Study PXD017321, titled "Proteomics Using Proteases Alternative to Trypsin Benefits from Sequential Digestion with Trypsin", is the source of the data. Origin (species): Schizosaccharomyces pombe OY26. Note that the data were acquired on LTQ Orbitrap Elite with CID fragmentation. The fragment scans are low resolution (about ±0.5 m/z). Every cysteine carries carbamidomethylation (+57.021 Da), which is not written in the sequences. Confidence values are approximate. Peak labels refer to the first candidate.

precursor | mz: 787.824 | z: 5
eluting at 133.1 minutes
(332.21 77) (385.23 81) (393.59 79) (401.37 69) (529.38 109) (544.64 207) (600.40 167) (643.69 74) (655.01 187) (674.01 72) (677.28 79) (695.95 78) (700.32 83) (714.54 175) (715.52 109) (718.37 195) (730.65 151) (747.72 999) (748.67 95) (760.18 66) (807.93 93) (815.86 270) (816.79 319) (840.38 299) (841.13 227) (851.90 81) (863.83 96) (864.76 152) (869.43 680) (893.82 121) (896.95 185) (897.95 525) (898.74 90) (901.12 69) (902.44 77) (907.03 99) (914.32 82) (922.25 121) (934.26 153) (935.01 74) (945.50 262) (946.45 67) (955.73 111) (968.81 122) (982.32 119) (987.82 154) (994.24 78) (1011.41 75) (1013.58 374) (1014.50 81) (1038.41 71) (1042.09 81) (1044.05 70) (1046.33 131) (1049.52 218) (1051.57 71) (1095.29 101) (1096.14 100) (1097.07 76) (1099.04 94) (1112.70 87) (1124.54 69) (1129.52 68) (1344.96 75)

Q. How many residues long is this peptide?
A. The peptide has 34 residues.

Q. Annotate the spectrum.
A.
747.72 → y13²⁺
1013.58 → b26³⁺
815.86 → y14²⁺
655.01 → y17³⁺
714.54 → y6
600.40 → y5
987.82 → b17²⁺
1046.33 → y18²⁺
968.81 → y25³⁺
955.73 → y9
529.38 → y4
1112.70 → b29³⁺
393.59 → y7²⁺
332.21 → b3-H2O
1011.41 → y26³⁺
674.01 → y12²⁺
401.37 → y3

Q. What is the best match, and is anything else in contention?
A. DSFLDNVIKAIREVFPEAFIHFEDFGLANAKRIL
Chance of being right: 98%
Close rivals: none